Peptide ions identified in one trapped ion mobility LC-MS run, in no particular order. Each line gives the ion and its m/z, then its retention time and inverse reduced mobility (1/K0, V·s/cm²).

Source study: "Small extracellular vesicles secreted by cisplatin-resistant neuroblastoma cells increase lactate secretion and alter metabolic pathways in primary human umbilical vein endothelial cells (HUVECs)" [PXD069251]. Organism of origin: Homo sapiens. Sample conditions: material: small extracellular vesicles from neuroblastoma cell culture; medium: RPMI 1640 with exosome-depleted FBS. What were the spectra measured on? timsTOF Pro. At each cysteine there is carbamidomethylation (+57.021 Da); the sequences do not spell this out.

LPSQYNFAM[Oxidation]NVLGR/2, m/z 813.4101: 37.8 min, 1/K0 1.034
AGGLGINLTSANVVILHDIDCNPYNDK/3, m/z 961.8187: 49.0 min, 1/K0 1.010
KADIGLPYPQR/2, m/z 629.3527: 22.2 min, 1/K0 0.935
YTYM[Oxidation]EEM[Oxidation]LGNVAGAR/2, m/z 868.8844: 24.9 min, 1/K0 1.039
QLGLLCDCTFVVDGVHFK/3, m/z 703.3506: 46.0 min, 1/K0 0.951
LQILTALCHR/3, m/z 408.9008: 31.0 min, 1/K0 0.737
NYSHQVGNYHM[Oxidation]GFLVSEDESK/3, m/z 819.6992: 21.3 min, 1/K0 0.924
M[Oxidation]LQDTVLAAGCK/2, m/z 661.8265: 22.4 min, 1/K0 0.951
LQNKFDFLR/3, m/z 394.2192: 27.8 min, 1/K0 0.753
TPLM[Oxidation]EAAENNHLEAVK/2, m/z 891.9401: 21.8 min, 1/K0 1.129
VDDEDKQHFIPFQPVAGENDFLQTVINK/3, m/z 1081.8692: 48.2 min, 1/K0 1.056
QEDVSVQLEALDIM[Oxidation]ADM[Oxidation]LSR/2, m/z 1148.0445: 46.1 min, 1/K0 1.230
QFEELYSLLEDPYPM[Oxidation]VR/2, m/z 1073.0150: 53.4 min, 1/K0 1.198
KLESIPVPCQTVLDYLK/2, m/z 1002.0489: 45.1 min, 1/K0 1.168
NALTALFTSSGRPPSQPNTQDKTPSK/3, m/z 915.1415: 30.3 min, 1/K0 1.063
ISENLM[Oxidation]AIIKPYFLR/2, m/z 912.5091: 45.7 min, 1/K0 1.190
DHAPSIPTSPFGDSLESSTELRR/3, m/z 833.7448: 34.5 min, 1/K0 0.998
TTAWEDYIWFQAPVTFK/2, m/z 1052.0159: 56.7 min, 1/K0 1.177
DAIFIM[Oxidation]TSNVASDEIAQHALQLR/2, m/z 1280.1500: 46.2 min, 1/K0 1.381
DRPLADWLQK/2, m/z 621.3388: 30.4 min, 1/K0 0.897
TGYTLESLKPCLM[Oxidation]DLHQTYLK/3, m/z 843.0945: 38.0 min, 1/K0 1.023
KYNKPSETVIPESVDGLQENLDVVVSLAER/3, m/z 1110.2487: 51.4 min, 1/K0 1.064
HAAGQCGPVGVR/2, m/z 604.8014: 9.7 min, 1/K0 0.920
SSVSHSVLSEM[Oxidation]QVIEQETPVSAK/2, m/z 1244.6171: 30.9 min, 1/K0 1.232
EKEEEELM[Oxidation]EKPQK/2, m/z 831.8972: 9.6 min, 1/K0 1.033
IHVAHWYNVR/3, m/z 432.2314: 18.0 min, 1/K0 0.786
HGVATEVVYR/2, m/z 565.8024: 13.7 min, 1/K0 0.873
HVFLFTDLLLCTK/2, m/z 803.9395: 51.7 min, 1/K0 1.069
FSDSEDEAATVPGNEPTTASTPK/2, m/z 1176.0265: 22.6 min, 1/K0 1.191
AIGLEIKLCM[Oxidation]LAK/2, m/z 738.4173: 36.3 min, 1/K0 1.049
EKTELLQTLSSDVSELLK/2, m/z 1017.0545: 55.5 min, 1/K0 1.187
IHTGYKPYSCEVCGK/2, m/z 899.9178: 12.9 min, 1/K0 1.065
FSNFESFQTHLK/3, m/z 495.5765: 28.1 min, 1/K0 0.791
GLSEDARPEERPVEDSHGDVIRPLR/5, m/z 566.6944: 20.1 min, 1/K0 0.855
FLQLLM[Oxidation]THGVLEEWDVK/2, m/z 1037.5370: 47.3 min, 1/K0 1.232
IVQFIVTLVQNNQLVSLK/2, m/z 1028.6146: 56.6 min, 1/K0 1.271
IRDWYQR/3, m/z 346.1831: 14.4 min, 1/K0 0.676
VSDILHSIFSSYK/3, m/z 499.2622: 42.9 min, 1/K0 0.779
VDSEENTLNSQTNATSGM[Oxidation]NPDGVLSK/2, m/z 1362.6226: 24.9 min, 1/K0 1.251
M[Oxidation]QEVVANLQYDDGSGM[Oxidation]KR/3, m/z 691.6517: 20.0 min, 1/K0 0.906
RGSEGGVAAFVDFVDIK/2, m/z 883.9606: 45.0 min, 1/K0 1.101
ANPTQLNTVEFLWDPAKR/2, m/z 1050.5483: 42.9 min, 1/K0 1.208
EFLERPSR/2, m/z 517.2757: 13.3 min, 1/K0 0.834